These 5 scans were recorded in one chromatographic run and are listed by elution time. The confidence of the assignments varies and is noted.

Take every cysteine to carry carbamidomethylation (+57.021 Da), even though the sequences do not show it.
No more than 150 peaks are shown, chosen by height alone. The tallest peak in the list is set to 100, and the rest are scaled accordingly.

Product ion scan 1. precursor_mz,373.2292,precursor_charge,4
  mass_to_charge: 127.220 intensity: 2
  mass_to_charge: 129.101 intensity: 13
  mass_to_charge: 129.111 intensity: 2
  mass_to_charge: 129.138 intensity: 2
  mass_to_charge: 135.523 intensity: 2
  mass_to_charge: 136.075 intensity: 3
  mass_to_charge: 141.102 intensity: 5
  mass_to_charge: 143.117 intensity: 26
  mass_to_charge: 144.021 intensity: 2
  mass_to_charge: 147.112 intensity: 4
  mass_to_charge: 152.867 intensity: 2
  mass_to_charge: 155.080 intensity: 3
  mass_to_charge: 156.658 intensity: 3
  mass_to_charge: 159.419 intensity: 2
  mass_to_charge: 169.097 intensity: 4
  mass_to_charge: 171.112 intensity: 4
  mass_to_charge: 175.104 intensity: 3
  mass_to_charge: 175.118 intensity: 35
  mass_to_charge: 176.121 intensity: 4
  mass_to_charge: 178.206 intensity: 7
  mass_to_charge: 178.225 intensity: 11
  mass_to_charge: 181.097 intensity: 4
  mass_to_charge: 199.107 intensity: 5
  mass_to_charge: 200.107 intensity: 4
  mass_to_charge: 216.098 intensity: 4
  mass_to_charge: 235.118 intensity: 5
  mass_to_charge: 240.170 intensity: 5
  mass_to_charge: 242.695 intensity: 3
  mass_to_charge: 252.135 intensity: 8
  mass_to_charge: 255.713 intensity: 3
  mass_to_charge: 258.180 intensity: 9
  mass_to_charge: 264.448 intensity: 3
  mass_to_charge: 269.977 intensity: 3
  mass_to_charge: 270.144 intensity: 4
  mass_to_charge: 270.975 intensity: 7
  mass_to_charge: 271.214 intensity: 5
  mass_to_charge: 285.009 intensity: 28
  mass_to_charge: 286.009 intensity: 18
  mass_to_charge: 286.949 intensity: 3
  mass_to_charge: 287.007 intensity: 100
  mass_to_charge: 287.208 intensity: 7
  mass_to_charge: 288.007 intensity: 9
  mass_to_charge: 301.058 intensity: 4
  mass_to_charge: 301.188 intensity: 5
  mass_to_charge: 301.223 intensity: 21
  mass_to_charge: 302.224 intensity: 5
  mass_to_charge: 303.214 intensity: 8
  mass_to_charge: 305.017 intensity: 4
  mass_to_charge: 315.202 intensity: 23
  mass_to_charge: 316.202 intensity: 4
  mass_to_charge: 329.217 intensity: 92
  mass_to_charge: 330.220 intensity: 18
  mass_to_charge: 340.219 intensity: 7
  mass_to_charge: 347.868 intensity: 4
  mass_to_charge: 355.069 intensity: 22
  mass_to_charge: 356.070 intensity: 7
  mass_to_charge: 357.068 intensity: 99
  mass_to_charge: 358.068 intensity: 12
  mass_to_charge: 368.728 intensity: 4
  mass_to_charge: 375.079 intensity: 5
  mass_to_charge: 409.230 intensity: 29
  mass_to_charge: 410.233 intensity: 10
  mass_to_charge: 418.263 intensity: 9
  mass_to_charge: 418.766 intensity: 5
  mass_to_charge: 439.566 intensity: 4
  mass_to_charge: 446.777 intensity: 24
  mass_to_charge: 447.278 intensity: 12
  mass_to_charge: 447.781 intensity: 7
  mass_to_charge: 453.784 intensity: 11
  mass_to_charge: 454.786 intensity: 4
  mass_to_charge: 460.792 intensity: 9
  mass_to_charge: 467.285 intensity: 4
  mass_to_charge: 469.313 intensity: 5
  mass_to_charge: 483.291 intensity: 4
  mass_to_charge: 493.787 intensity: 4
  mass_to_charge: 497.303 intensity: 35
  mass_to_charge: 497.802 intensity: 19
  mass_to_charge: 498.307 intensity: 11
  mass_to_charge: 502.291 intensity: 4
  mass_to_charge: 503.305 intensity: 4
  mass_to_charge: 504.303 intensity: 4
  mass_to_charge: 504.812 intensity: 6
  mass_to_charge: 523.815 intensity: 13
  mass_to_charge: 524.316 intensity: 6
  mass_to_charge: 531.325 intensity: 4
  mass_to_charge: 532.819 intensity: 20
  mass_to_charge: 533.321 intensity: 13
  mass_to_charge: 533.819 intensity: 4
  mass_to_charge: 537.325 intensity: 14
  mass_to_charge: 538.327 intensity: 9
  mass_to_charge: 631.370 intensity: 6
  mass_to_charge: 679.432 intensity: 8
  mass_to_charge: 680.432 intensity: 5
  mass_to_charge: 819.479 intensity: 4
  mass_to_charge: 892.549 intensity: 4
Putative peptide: no reliable match

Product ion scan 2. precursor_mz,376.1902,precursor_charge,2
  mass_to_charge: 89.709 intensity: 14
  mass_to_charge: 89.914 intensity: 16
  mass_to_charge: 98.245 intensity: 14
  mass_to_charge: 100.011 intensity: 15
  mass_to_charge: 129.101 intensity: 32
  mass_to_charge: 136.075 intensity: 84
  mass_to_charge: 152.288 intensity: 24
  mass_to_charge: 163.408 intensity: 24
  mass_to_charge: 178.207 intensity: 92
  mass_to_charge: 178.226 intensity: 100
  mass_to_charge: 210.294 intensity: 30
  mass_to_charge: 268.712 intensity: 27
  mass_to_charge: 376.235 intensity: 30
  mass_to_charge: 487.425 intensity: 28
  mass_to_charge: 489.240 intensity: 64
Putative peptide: YVGEGAR
Assignment confidence: 60%
Runners-up: none in contention
Fragment matches: 489.240 y5; 136.075 immonium Y

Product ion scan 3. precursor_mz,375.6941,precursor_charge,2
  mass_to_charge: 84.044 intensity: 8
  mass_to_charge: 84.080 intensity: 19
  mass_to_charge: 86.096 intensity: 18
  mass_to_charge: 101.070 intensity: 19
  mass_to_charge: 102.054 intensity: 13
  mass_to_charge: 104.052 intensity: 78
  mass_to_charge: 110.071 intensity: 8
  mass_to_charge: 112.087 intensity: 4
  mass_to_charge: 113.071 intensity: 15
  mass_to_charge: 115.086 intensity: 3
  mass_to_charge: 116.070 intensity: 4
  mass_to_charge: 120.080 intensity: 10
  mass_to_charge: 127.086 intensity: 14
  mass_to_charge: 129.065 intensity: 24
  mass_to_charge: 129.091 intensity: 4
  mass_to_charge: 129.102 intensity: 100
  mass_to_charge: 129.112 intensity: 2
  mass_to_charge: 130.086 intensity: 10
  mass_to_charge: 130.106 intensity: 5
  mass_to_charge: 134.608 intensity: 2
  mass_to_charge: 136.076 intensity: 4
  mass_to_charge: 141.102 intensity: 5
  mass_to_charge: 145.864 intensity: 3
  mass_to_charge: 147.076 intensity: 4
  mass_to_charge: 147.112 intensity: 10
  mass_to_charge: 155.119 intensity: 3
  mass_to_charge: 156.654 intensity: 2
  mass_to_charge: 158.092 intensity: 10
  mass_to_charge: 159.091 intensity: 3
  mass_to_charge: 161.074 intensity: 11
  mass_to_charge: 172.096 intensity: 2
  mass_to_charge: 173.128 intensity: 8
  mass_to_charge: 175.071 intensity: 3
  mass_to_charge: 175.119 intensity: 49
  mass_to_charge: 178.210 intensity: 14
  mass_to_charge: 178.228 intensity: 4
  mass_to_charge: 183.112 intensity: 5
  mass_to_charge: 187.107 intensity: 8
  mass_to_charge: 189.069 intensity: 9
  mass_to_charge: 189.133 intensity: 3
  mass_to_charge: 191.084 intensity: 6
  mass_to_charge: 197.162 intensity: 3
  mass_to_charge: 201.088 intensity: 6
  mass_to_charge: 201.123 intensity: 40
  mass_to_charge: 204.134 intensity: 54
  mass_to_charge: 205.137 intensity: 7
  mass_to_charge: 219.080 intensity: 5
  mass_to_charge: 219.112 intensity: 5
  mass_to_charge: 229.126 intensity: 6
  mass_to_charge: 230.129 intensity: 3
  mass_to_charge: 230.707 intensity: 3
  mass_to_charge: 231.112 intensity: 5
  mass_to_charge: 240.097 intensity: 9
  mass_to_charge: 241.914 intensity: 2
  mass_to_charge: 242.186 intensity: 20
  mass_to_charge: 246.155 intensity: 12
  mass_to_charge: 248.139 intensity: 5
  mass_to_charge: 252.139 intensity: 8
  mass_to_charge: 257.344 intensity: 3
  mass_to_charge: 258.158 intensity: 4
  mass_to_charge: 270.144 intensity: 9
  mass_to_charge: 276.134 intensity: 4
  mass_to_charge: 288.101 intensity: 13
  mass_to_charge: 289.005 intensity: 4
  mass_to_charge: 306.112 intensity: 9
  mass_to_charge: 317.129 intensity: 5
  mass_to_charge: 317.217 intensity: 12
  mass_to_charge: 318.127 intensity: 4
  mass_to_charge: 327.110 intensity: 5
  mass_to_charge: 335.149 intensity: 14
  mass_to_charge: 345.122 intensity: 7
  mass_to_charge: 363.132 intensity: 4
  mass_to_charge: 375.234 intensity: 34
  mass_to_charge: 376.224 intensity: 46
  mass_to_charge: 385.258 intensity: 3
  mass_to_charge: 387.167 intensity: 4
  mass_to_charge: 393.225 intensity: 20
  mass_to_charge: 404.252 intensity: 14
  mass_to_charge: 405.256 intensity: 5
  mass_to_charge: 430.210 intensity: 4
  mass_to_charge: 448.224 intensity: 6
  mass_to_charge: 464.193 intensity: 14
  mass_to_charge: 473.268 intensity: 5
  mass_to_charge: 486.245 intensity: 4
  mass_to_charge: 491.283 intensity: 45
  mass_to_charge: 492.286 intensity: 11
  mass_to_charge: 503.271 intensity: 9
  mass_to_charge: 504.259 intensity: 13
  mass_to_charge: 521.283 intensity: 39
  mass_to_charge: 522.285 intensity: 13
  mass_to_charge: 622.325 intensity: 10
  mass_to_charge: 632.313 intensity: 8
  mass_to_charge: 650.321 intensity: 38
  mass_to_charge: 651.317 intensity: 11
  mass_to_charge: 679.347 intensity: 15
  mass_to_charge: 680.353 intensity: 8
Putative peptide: AGMSSLKG
Assignment confidence: 95%
Runners-up: none in contention
Monoisotopic mass: 749.3742 Da
Species: Homo sapiens
Order not fixed by the main ion series: K7-G8
Fragment matches: 204.134 y2; 317.217 y3; 404.252 y4; 491.283 y5; 622.325 y6; 679.347 y7; 129.065 b2; 187.107 y2-NH3; 473.268 y5-H2O; 101.070 a2; 288.101 internal MSS-H2O; 306.112 internal MSS; 363.132 internal GMSS; 84.080 immonium K-NH3; 86.096 immonium L/I; 104.052 immonium M; 205.137 y2 iso1; 405.256 y4 iso1; 492.286 y5 iso1; 680.353 y7 iso1

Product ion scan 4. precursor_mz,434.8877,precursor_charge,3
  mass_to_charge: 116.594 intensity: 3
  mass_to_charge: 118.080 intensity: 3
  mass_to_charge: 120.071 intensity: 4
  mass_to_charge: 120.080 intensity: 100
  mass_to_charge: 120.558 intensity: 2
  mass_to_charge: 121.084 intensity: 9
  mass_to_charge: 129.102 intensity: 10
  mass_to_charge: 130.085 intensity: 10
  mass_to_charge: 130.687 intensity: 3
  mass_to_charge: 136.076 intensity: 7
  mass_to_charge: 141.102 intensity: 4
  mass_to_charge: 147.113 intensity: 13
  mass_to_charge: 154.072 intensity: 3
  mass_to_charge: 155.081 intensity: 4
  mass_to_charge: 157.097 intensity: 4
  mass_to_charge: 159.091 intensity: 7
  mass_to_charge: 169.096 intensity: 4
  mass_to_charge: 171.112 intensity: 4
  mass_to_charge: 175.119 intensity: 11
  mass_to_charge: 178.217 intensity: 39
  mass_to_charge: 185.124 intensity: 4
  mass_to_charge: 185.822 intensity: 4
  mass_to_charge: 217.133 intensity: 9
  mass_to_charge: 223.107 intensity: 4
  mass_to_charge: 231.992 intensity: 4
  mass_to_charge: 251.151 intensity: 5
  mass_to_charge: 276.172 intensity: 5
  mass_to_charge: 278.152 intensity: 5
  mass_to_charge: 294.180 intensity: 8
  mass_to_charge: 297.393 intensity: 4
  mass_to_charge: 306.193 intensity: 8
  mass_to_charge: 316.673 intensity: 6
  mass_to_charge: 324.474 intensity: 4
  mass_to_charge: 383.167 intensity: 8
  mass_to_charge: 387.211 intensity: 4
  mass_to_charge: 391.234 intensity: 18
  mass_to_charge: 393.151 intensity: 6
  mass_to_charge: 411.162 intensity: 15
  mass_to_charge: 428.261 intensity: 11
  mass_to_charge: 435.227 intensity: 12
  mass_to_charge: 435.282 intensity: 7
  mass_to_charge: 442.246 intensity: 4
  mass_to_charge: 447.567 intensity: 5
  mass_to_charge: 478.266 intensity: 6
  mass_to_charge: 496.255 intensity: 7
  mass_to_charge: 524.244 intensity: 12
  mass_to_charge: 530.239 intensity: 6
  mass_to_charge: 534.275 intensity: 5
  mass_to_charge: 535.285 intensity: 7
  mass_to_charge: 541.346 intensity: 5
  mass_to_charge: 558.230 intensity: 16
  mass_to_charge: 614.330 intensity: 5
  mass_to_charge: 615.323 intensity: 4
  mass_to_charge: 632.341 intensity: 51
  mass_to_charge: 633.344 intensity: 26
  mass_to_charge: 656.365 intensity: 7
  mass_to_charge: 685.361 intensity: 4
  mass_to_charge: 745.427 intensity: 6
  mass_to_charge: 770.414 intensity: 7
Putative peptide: no peptide assigned

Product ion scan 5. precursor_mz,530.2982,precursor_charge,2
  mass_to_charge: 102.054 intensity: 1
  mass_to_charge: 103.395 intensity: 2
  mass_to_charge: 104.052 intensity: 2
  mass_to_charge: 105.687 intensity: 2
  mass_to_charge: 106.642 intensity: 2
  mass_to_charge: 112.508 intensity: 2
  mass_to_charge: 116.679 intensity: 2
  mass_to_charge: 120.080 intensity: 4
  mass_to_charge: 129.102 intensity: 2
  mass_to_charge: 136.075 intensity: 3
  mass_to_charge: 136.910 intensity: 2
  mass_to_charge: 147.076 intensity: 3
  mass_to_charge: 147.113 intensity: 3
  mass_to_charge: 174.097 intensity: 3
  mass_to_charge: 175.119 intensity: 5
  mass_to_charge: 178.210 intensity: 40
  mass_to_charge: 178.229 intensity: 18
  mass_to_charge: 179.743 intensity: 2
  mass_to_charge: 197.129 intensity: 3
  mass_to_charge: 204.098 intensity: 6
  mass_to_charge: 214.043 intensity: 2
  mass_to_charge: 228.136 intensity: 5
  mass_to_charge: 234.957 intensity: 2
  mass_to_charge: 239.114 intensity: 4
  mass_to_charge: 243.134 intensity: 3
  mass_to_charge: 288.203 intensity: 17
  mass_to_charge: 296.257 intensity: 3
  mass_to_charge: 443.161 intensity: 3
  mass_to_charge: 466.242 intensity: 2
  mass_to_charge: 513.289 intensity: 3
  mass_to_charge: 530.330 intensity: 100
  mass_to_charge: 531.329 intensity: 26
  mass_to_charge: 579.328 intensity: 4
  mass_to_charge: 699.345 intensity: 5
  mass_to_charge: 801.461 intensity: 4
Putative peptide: unidentified

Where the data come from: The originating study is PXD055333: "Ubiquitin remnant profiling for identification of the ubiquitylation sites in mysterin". Organism of origin: Homo sapiens. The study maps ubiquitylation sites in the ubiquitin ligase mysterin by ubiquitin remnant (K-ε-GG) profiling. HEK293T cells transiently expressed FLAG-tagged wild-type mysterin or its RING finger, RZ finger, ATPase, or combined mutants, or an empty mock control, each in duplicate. Experimental condition: strain: HEK293T; material: cells; genotype: mysterin RING finger and ATPase mutant (H4014N/K2426A/K2775A) overexpression; extract: K-ε-GG ubiquitin remnant peptide enrichment. Proteolysis: trypsin. Fragmentation by HCD; spectra measured on Orbitrap Fusion Lumos.